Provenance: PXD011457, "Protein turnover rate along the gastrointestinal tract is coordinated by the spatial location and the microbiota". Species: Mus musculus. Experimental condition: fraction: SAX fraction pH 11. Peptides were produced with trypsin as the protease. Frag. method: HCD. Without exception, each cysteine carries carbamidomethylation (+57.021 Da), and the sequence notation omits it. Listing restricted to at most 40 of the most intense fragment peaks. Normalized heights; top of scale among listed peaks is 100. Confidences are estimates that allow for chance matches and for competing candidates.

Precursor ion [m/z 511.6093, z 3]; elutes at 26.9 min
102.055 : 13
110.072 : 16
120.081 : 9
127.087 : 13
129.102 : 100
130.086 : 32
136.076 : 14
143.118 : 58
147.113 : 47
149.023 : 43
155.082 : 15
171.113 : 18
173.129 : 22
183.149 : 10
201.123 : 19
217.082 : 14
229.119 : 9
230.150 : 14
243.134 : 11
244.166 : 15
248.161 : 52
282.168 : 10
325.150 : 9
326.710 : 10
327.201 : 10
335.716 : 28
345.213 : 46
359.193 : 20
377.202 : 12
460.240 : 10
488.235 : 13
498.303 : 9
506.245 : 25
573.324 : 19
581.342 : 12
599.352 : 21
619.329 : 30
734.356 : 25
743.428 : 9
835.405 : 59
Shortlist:
#1 KKGPSTVTDLEETK	0.99
Modifications: none
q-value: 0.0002
From protein: AP-2 complex subunit alpha-2 (Ap2a2, P17427)
Residues: 618-631
Species: Mus musculus
Order not shown by the fragments: G3-S5
Peak annotations: 102.055 [imm E], 127.087 [int GP-28], 129.102 [b(2)^2+], 130.086 [y(1)-17], 147.113 [y(1)], 155.082 [int GP], 173.129 [int TV-28], 201.123 [int TV], 217.082 [int TD], 229.119 [int DL], 230.150 [y(2)-18], 243.134 [int LE], 248.161 [y(2)], 359.193 [y(3)-18], 377.202 [y(3)], 488.235 [y(4)-18], 498.303 [b(5)], 506.245 [y(4)], 581.342 [b(6)-18], 599.352 [b(6)], 619.329 [y(5)], 734.356 [y(6)], 835.405 [y(7)]